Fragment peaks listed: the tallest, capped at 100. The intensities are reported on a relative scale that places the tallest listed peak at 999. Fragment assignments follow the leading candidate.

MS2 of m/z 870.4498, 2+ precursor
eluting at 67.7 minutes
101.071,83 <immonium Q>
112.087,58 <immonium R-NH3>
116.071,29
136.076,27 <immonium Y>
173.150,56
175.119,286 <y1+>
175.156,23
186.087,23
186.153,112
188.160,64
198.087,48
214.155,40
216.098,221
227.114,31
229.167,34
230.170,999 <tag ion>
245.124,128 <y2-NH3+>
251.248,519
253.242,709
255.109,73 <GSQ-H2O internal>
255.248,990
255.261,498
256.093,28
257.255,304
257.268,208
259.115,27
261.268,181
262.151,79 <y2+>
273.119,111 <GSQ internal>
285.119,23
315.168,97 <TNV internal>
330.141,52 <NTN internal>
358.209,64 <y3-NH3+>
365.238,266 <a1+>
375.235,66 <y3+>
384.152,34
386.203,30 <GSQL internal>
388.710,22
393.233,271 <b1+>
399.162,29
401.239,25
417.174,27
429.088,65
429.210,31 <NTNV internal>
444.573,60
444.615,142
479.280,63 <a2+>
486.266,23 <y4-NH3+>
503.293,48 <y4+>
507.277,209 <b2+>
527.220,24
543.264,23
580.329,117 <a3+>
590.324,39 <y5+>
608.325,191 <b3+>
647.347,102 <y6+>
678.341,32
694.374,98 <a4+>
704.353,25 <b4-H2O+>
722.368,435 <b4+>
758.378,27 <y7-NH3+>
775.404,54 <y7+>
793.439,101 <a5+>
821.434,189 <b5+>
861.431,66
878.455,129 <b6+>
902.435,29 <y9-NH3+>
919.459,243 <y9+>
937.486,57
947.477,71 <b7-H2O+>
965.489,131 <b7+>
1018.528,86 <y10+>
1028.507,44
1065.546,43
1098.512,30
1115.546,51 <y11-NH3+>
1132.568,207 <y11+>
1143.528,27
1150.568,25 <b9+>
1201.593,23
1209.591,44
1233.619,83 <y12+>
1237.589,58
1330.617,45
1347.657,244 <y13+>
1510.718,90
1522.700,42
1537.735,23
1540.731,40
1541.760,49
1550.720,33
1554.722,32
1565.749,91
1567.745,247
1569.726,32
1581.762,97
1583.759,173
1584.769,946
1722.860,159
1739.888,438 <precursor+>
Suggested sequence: [TMT6plex]-YNTNVGSQGSQLSR
Probability: 0.99
Modified residues: a TMT 6/10/11-plex tag on the N-terminus
Elemental formula: C69[13C]4H119N22[15N]O26
Theoretical neutral mass: 1738.8801 Da
Precursor error: +2.8 ppm
Explained intensity: 46%
Bonds covered: 13 of 13
Observed mass: 1738.885 Da

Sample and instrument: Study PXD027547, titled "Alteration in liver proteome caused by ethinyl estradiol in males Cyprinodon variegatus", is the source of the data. The sample was sourced from Cyprinodon variegatus. Conditions of this sample: run type: fraction series; material: liver; sex: male; TMT mix: 5 ethinyl estradiol 100 ng/L pools and 5 solvent control (DMSO) pools; time: 7 days exposure. The protease here was trypsin. The mass spectrometer used for acquisition was LTQ Orbitrap Elite.